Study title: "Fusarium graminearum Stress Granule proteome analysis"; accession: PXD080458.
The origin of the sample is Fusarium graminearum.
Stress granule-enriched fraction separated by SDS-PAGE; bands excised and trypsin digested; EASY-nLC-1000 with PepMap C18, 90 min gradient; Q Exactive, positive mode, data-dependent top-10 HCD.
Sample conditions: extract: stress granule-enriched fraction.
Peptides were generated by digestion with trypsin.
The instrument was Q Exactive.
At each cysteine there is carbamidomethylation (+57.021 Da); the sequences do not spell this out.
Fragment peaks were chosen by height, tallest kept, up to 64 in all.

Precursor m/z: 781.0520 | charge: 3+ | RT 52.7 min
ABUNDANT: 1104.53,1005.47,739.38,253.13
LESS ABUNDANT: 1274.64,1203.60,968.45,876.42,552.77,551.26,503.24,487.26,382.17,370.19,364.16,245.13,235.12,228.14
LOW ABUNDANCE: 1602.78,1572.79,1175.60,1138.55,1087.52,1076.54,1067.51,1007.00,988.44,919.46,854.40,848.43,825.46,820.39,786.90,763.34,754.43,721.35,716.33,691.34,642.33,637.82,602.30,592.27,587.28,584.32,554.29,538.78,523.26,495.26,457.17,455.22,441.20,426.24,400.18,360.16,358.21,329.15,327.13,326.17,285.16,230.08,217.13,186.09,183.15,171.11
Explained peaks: 253.13 (y2 +PH) | 382.17 (y3 +E) | 495.26 (y4 +I) | 642.33 (y5 +F) | 739.38 (y6 +P) | 370.19 (y6 2+) | 854.40 (y7 +D) | 968.45 (y8 +N) | 1067.51 (y9 +V) | 1138.55 (y10 +A) | 186.09 (b2 +NA) | 285.16 (b3 +V) | 551.26 (b5 +EH) | 763.34 (b7 +PD) | 876.42 (b8 +I) | 1005.47 (b9 +E) | 503.24 (b9 2+) | 1104.53 (b10 +V) | 552.77 (b10 2+) | 1203.60 (b11 +V) | 602.30 (b11 2+) | 1274.64 (b12 +A) | 637.82 (b12 2+) | 1602.78 (b15 +VND) | 235.12 (y2-H2O) | 364.16 (y3-H2O) | 988.44 (b9-NH3) | 523.26 (a5) | 848.43 (a8) | 1076.54 (a10) | 1175.60 (a11) | 171.11 (AV internal) | 217.13 (PF-CO internal) | 230.08 (ND internal) | 245.13 (PF internal) | 326.17 (PDI internal) | 327.13 (NDP internal) | 329.15 (VND internal) | 358.21 (PFI internal) | 360.16 (DPF internal) | 400.18 (AVND internal) | 455.22 (PDIE internal) | 487.26 (PFIE internal)
Assignment: NAVEHPDIEVVAVNDPFIEPH
Confidence: secure, 99%
Modified residues: none
Formula: C105H157N27O34
Calculated mass: 2340.1386 Da
Explained intensity: 85%
Bond coverage: 16 of 20
Protein: Glyceraldehyde-3-phosphate dehydrogenase (FUG_LOCUS356247, A0A2H3FL45)
Location: 21-41
Organism: Gibberella zeae
Observed mass: 2340.134 Da
Specificity: one end was not made by the enzyme
Order taken from the database: N1-A2, E4-H5, P6-D7, P20-H21